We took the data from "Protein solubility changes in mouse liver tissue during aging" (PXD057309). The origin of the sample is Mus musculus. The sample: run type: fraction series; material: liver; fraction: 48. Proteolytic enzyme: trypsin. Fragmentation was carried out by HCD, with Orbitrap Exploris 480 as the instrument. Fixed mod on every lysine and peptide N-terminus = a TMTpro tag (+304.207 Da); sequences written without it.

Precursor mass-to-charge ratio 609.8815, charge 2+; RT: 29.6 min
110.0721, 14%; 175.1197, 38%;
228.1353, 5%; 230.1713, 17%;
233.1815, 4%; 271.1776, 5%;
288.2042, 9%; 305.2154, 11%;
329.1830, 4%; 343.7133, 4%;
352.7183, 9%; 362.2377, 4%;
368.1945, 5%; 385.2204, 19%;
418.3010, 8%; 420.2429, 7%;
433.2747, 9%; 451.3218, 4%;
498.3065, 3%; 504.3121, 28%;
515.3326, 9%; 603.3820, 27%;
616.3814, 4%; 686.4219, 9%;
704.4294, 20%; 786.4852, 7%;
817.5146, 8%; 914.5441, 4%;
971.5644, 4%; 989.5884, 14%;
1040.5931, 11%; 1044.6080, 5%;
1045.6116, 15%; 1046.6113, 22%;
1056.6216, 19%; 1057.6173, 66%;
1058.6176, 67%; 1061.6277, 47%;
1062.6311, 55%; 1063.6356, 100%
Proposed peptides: {"GAAVTLNIR": "99%"}
PTMs: only the fixed ones
Mass error: +5.6 ppm
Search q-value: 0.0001
Measured neutral mass: 1217.748 Da
Residues whose order the peaks leave open: none
Peak labels:
ion	m/z
y1	175.1197
b3	504.3121
b4	603.3820
b5	704.4294
y3-17	385.2204
whole tag	305.2154
b5-18	686.4219
b2	433.2747
y4	515.3326
y2	288.2042
b6	817.5146
y7	786.4852
y2-17	271.1776
internal-TLN	329.1830
b1	362.2377
y5	616.3814
y4-17	498.3065